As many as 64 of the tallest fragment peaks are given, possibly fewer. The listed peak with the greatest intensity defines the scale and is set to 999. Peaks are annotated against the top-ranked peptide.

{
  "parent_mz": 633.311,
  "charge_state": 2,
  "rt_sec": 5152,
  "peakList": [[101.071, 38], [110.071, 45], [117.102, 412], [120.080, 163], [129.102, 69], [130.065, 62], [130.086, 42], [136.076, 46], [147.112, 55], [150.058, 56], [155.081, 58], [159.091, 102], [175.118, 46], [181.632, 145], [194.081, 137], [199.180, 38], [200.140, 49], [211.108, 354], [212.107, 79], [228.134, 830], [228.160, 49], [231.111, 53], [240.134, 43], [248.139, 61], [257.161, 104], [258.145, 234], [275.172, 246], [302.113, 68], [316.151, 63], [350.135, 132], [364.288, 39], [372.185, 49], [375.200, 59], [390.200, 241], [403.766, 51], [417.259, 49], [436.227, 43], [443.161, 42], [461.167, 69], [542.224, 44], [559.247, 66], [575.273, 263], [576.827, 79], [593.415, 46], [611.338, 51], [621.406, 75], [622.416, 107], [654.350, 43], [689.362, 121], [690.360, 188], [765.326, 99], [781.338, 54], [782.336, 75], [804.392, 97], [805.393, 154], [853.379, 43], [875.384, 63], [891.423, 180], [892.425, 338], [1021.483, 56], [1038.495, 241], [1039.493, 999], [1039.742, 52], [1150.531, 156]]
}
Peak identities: y1 = 147.112; y2 = 275.172; y3 = 390.200; y5 = 689.362; y6 = 804.392; y7 = 891.423; y8 = 1038.495; b2 = 228.134; b3 = 375.200; y1-H2O = 129.102; y1-NH3 = 130.086; y2-H2O = 257.161; y2-NH3 = 258.145; y3-H2O = 372.185; y9-NH3 2+ = 575.273; b2-NH3 = 211.108; b5-H2O = 559.247; a2 = 200.140; internal WD = 302.113; internal SDL = 316.151; internal FSD = 350.135; imm Q = 101.071; imm F = 120.080; imm W = 159.091
Call: VQFSDLWDQK
Estimated confidence: very high
Elemental formula: C58H84N14O18
Intensity explained: 47%
Bond coverage: 7 of 9
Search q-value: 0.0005
Observed mass: 1264.607 Da
Residues whose order the peaks leave open: V1-Q2, L6-W7

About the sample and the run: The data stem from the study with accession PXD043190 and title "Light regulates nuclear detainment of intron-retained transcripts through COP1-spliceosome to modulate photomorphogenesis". The sample originates from Arabidopsis thaliana. Sample details: genotype: DCS2 overexpression (YFP tag); treatment: immunoprecipitation bait DCS2 (YFP tag). Digestion protease: trypsin. Peptides were fragmented with HCD and the spectra were recorded on Orbitrap Fusion.